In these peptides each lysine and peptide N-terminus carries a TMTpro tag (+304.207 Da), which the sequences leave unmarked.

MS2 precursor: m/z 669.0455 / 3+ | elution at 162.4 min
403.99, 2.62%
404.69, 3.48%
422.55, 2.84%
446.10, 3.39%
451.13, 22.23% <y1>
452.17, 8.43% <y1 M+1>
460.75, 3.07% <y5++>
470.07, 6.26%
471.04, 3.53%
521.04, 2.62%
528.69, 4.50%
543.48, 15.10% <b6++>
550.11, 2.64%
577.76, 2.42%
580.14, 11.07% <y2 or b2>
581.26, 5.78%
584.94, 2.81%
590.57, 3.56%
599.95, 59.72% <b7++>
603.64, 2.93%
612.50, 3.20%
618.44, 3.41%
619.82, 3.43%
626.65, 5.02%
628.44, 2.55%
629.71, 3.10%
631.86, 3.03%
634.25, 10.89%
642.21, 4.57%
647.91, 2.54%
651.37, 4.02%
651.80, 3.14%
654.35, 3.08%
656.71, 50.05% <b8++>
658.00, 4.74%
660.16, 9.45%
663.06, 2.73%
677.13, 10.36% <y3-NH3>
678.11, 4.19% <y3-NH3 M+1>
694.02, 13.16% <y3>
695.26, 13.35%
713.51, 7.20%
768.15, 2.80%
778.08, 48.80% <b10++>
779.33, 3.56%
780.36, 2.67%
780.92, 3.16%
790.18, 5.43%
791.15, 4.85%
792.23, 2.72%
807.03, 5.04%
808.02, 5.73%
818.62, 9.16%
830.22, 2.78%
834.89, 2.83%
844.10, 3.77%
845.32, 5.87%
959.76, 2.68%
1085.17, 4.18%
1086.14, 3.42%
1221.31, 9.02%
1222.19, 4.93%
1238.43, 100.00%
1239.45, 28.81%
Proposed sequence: QFETFQILNEK
Match confidence: fairly confident, 95%
Other possibilities: nothing close
Chemical formula: C80[13C]14H147N17[15N]4O26; Calculated mass: 2004.1177 Da; Mass error: -1.5 ppm; Share of listed intensity explained: 41%; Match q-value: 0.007; Order not shown by the fragments: Q1-Q6, N9-E10

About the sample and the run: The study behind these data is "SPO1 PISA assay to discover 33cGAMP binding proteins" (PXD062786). organism=Bacillus phage SPO1. The sample: material: phage-infected cell lysate; extract: soluble protein after heat treatment (PISA); multiplexed conditions: buffer control, 3′3′-cGAMP 200 µM, 3′3′-cGG 200 µM; heat gradient 48–58 °C. The digesting enzyme was trypsin. Spectra were acquired by CID fragmentation; the instrument was Orbitrap Eclipse. Fragment masses are of low resolution, good to about 0.5 m/z.